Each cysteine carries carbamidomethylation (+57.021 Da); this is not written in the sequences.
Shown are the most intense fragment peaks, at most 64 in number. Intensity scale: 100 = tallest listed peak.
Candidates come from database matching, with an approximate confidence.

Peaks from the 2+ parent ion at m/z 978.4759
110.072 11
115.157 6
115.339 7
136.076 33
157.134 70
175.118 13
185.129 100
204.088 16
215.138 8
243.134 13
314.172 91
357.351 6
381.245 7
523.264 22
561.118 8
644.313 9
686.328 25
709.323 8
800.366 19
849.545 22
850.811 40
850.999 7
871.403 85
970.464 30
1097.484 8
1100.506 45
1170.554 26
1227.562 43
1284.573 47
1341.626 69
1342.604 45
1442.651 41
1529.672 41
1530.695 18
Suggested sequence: AIELSTGGGAEVANYYANR
Certainty: confident, 99%
PTMs: none
Theoretical neutral mass: 1954.9385 Da
Error: -0.6 ppm
Organism: Trypanosoma brucei
Precursor neutral mass: 1954.937 Da
Residues whose order the peaks leave open: A1-I2, A10-E11, Y16-N18
Peak annotations: 185.129 [b2]; 314.172 [b3]; 871.403 [y7]; 157.134 [a2]; 1341.626 [y13]; 1284.573 [y12]; 1227.562 [y11]; 1442.651 [y14]; 1529.672 [y15]; 136.076 [imm Y]; 970.464 [y8]; 1170.554 [y10]; 686.328 [y5]; 523.264 [y4]; 800.366 [y6]; 243.134 [internal-IE]; 175.118 [y1]; 215.138 [internal-IE-28]

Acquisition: The sample material stems from Trypanosoma brucei. The sample: material: cells; time: bloodstream form. The digest was prepared with trypsin. Instrument of acquisition: Q Exactive. The software merged each recognised isotope cluster into one peak at charge 1.